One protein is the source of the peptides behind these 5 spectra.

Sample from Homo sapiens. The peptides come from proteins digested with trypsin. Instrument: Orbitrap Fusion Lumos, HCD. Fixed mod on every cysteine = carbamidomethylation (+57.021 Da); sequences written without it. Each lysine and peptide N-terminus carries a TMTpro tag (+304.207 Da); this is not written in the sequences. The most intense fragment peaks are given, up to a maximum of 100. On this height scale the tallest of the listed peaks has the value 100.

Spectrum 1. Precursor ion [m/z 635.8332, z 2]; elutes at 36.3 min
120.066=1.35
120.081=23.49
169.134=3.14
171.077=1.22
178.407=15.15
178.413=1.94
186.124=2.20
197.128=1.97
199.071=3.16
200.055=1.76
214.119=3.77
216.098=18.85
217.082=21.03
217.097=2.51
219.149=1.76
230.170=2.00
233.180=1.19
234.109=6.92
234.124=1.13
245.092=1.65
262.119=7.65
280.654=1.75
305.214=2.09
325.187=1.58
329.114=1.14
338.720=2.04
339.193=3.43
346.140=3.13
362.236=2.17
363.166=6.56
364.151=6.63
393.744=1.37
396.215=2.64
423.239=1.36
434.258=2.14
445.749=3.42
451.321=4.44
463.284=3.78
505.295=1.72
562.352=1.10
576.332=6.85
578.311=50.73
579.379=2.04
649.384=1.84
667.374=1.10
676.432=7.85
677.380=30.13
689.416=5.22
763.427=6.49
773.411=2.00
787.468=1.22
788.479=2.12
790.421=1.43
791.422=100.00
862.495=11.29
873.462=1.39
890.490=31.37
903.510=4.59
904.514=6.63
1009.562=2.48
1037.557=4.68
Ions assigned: {"120.066": "y1", "120.081": "immonium F", "186.124": "internal VN-CO", "214.119": "internal VN", "216.098": "y2-H2O", "217.082": "y2-NH3", "234.109": "y2", "234.124": "internal FN-CO", "262.119": "internal FN", "305.214": "whole tag", "362.236": "b1", "363.166": "y3-H2O", "364.151": "y3-NH3", "463.284": "b2", "578.311": "b3", "649.384": "a4", "677.380": "b4", "763.427": "a5", "773.411": "b5-H2O", "791.422": "b5", "862.495": "a6", "873.462": "b6-NH3", "890.490": "b6", "1009.562": "a7", "1037.557": "b7"}
Top candidate: GTDVNVFNT
Probability: 0.99

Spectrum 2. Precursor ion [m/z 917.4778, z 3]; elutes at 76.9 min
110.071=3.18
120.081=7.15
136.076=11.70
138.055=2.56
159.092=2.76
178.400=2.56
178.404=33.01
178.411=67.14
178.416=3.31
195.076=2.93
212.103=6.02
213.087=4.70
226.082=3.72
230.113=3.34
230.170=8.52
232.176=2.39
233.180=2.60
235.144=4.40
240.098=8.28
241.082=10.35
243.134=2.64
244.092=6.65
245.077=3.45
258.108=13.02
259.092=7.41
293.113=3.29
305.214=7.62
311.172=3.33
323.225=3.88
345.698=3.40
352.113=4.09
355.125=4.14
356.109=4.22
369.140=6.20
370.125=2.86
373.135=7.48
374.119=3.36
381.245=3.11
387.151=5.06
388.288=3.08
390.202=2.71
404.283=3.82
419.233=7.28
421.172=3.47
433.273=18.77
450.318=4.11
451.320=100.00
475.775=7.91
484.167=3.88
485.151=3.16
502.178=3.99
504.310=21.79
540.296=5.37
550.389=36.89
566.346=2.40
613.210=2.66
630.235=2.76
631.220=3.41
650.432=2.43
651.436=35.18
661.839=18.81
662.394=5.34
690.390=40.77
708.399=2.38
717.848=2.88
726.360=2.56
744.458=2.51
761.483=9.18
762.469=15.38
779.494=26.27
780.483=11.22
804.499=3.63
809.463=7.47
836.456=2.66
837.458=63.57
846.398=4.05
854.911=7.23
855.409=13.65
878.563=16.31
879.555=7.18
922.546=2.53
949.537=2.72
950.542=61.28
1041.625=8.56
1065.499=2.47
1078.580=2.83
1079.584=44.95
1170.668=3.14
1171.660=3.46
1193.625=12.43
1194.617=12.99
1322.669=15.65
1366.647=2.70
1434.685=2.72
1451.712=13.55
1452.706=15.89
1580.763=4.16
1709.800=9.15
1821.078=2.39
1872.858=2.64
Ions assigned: {"120.081": "immonium F", "136.076": "immonium Y", "159.092": "immonium W", "212.103": "internal QT-H2O", "226.082": "internal EN-H2O", "230.113": "internal QT", "241.082": "internal EE-H2O", "243.134": "internal IE", "244.092": "internal EN", "259.092": "internal EE", "293.113": "internal EY", "305.214": "whole tag", "355.125": "internal ENE-H2O", "373.135": "internal ENE", "381.245": "y4-H2O++", "390.202": "internal FIE", "433.273": "b1", "451.320": "y1", "502.178": "internal ENEE", "504.310": "b2", "550.389": "y2", "651.436": "y3", "662.394": "a3", "690.390": "b3", "761.483": "y4-H2O", "762.469": "y4-NH3", "779.494": "y4", "809.463": "a4", "837.458": "b4", "878.563": "y5", "922.546": "a5", "950.542": "b5", "1041.625": "y6", "1079.584": "b6", "1170.668": "y7", "1193.625": "b7", "1322.669": "b8", "1434.685": "b9-NH3", "1451.712": "b9", "1452.706": "b9 iso1", "1580.763": "b10", "1709.800": "b11", "1872.858": "b12"}
Top candidate: QAWFIENEEQ[Deamidated]EYVQTVK
Probability: 0.99

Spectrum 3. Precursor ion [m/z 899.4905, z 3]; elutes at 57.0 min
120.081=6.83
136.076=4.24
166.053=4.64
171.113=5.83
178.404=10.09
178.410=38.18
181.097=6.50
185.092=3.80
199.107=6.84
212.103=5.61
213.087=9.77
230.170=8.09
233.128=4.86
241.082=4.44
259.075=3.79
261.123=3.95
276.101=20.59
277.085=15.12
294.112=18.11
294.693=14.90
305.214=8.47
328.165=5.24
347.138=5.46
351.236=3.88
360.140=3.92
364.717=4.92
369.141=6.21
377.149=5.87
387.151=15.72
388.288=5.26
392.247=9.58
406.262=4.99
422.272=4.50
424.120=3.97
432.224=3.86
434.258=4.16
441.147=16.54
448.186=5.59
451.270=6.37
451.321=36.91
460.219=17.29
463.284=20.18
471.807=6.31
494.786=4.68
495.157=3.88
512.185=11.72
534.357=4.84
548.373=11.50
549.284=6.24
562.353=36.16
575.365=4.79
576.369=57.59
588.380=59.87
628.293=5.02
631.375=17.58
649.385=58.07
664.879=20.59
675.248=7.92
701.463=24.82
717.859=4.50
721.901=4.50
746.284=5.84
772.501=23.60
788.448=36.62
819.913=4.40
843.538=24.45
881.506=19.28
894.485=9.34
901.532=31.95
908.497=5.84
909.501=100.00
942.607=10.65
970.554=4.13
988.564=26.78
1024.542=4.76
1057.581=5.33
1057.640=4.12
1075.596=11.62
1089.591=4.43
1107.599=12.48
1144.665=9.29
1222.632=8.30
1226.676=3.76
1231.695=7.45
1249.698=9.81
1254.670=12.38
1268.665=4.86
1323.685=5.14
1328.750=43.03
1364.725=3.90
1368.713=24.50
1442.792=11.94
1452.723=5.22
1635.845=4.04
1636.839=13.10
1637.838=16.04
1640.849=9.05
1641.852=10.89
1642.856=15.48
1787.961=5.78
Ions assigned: {"120.081": "immonium F", "136.076": "immonium Y", "171.113": "internal AV", "181.097": "internal PT-H2O", "185.092": "internal SP", "199.107": "internal PT", "212.103": "internal NP", "233.128": "internal PY-CO", "261.123": "internal PY", "294.693": "y2++", "305.214": "whole tag", "351.236": "y3++", "387.151": "internal PSSD", "392.247": "b1", "422.272": "y5++", "451.321": "y1", "460.219": "internal PTFN", "463.284": "b2", "471.807": "y6++", "534.357": "a3", "562.353": "b3", "588.380": "y2", "631.375": "b4-H2O", "649.385": "b4", "664.879": "y10++", "701.463": "y3", "721.901": "y11++", "772.501": "y4", "843.538": "y5", "881.506": "a6", "894.485": "y14++", "909.501": "b6", "942.607": "y6", "1024.542": "y16++", "1057.640": "y7", "1089.591": "b8-H2O", "1107.599": "b8", "1144.665": "y8", "1226.676": "a9", "1231.695": "y9", "1254.670": "b9", "1328.750": "y10", "1368.713": "b10", "1442.792": "y11", "1787.961": "y14"}
Top candidate: SAVSPYPTFNPSSDVAALHK
Probability: 0.99

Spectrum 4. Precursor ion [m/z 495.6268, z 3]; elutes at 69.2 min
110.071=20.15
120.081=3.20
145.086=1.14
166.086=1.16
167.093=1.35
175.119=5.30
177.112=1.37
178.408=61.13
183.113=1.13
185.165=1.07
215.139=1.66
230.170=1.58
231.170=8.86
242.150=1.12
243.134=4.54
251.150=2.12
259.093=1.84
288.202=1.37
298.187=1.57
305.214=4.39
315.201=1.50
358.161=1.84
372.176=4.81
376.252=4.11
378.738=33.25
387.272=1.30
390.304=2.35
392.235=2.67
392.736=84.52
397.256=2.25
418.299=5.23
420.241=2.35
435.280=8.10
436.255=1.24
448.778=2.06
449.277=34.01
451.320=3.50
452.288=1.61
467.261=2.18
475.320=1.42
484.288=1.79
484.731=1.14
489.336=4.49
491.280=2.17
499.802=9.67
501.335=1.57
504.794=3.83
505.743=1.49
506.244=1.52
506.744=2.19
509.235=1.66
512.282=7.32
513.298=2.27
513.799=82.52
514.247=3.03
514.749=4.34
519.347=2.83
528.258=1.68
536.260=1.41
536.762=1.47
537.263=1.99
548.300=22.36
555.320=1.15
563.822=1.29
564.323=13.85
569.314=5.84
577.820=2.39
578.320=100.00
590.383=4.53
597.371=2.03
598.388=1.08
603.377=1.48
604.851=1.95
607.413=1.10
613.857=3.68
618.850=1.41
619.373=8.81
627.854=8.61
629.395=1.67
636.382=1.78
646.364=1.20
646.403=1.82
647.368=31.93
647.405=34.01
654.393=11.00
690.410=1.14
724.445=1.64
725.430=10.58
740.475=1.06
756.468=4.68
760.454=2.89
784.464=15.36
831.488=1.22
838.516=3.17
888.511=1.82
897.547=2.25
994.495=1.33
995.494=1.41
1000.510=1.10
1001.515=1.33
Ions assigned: {"110.071": "immonium H", "215.139": "internal LT", "231.170": "y2", "243.134": "internal LE", "251.150": "internal HL", "259.093": "internal EE", "305.214": "whole tag", "358.161": "internal EEV", "372.176": "internal LEE", "376.252": "b1", "392.736": "b5++", "449.277": "b6++", "489.336": "b2", "504.794": "b7-H2O++", "509.235": "internal HLEE", "513.799": "b7++", "569.314": "b8-H2O++", "578.320": "b8++", "590.383": "b3", "618.850": "b9-H2O++", "627.854": "b9++", "629.395": "b4-H2O", "647.405": "b4", "756.468": "a5", "784.464": "b5", "897.547": "b6"}
Top candidate: ALTGHLEEVVL
Probability: 0.99

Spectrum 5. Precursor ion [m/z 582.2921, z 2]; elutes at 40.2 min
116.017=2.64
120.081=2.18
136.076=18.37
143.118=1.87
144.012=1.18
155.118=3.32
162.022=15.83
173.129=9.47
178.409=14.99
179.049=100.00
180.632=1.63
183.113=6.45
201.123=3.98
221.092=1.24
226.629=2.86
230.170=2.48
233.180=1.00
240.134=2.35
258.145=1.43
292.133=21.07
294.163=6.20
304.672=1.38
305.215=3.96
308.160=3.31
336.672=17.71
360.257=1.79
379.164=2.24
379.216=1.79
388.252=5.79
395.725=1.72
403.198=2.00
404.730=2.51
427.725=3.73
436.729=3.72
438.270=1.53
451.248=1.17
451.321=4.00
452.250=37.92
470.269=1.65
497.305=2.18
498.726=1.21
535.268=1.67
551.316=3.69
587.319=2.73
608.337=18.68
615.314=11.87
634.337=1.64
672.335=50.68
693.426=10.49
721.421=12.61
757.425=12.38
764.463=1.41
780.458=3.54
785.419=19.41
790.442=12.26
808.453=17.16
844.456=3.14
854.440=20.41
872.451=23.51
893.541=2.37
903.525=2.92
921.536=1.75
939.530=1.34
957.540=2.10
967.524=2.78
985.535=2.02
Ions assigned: {"136.076": "immonium Y", "173.129": "internal IS-CO", "179.049": "y1", "183.113": "internal IS-H2O", "201.123": "internal IS", "221.092": "internal YG", "240.134": "internal GIS-H2O", "258.145": "internal GIS", "292.133": "y2", "305.215": "whole tag", "379.164": "y3", "452.250": "b1", "551.316": "b2-CH4SO", "587.319": "a2", "608.337": "b3-CH4SO", "615.314": "b2", "672.335": "b3", "721.421": "b4-CH4SO", "757.425": "a4", "785.419": "b4", "808.453": "b5-CH4SO", "844.456": "a5", "854.440": "b5-H2O", "872.451": "b5", "921.536": "b6-CH4SO", "957.540": "a6", "967.524": "b6-H2O", "985.535": "b6"}
Top candidate: M[Oxidation]YGISLC
Probability: 0.99

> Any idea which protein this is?
Annexin A1 (ANXA1, P04083).

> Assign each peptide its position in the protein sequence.
QAWFIENEEQEYVQTVK (10-26), SAVSPYPTFNPSSDVAALHK (34-53), ALTGHLEEVVL (99-109), GTDVNVFNT (215-223), MYGISLC (318-324).

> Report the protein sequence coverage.
18% coverage, from 64 of 346 residues.